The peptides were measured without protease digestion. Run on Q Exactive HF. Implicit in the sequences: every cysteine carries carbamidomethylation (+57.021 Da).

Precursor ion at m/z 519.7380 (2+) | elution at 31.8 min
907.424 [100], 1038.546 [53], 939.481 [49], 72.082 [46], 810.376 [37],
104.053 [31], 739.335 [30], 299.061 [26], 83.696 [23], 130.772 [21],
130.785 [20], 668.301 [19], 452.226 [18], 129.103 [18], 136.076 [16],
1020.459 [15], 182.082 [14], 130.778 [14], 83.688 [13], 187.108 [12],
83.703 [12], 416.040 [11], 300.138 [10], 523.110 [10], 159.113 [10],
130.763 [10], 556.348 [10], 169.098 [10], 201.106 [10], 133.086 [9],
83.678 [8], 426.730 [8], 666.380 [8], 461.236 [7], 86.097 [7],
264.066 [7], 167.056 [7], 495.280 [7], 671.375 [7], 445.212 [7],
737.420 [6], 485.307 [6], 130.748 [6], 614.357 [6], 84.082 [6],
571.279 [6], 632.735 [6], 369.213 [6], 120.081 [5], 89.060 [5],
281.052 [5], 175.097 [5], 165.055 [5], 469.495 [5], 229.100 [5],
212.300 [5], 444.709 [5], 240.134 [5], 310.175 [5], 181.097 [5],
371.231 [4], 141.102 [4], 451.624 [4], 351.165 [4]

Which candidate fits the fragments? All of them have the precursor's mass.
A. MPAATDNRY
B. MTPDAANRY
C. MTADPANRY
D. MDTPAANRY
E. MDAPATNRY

Result: A, MPAATDNRY. Ion types: b and y; matched: 8 for A, 3 for B, 3 for C, 3 for D and 3 for E.

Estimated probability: 99%
Peak assignments: 182.08 y1; 452.23 y3; 668.30 y5; 739.34 y6; 810.38 y7; 907.42 y8; 229.10 b2; 300.14 b3; 445.21 y8-H2O++; 201.11 a2; 240.13 int PAA; 104.05 Imm-M; 136.08 Imm-Y